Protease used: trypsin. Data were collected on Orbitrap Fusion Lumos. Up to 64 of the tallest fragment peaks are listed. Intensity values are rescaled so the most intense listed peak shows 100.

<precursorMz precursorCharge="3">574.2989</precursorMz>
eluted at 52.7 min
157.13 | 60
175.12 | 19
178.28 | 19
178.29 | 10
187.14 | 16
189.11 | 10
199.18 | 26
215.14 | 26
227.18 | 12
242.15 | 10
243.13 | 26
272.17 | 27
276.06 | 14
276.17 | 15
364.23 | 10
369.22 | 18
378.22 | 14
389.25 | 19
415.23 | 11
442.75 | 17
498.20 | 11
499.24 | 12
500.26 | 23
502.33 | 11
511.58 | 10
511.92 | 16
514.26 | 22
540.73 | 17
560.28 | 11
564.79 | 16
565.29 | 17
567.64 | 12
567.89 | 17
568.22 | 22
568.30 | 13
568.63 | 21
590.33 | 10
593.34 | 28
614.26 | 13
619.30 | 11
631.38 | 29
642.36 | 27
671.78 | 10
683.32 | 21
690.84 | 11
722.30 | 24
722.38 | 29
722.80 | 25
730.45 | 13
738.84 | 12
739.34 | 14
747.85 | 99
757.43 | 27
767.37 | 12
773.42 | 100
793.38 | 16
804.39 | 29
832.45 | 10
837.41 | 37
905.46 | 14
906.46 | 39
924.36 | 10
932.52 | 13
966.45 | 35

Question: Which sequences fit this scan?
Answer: RDLEKLEDEGFLTR
Chance of being right: 0.99

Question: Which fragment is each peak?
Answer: y(1) +R 175.12 | y(2) +T 276.17 | y(3) +L 389.25 | y(5) +GF 593.34 | y(6) +E 722.38 | y(7) +D 837.41 | y(8) +E 966.45 | b(4) 514.26 | b(5) +K 642.36 | b(6)²⁺ +L 378.22 | b(7)²⁺ +E 442.75 | b(8)²⁺ +D 500.26 | b(6)-H2O²⁺ 369.22 | precursor-H2O³⁺ 568.30 | precursor-NH3³⁺ 568.63